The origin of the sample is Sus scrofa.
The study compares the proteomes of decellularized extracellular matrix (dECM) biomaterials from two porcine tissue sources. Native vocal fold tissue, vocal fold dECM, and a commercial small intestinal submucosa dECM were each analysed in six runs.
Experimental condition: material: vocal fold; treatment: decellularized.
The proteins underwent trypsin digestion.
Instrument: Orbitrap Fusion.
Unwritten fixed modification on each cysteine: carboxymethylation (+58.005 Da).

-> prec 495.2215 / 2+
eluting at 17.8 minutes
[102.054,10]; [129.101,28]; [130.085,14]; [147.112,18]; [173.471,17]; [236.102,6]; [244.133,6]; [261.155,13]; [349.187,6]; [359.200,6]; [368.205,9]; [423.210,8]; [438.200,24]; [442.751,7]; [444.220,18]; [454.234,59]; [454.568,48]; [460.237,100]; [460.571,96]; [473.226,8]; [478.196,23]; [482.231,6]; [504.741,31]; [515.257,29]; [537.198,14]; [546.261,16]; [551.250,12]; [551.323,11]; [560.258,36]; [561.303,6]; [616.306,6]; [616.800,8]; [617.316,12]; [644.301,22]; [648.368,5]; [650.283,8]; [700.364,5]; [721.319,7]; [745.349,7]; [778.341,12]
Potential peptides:
1. NPGALNCDK (fairly confident)
PTMs: only the fixed ones | Formula: C39H64N12O16S | Monoisotopic mass: 988.4284 Da | Precursor error: +0.1 ppm | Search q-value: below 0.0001 | Order not shown by the fragments: N6-D8
What each peak is:
[102.054,10] <?>; [129.101,28] <y1-H2O>; [130.085,14] <y1-NH3>; [147.112,18] <y1>; [173.471,17] <?>; [236.102,6] <?>; [244.133,6] <y2-H2O>; [261.155,13] <?>; [349.187,6] <?>; [359.200,6] <?>; [368.205,9] <?>; [423.210,8] <?>; [438.200,24] <y8 2+>; [442.751,7] <?>; [444.220,18] <?>; [454.234,59] <?>; [454.568,48] <?>; [460.237,100] <?>; [460.571,96] <?>; [473.226,8] <?>; [478.196,23] <?>; [482.231,6] <?>; [504.741,31] <?>; [515.257,29] <?>; [537.198,14] <y4>; [546.261,16] <?>; [551.250,12] <?>; [551.323,11] <?>; [560.258,36] <?>; [561.303,6] <?>; [616.306,6] <?>; [616.800,8] <?>; [617.316,12] <?>; [644.301,22] <?>; [648.368,5] <?>; [650.283,8] <y5>; [700.364,5] <?>; [721.319,7] <y6>; [745.349,7] <?>; [778.341,12] <y7>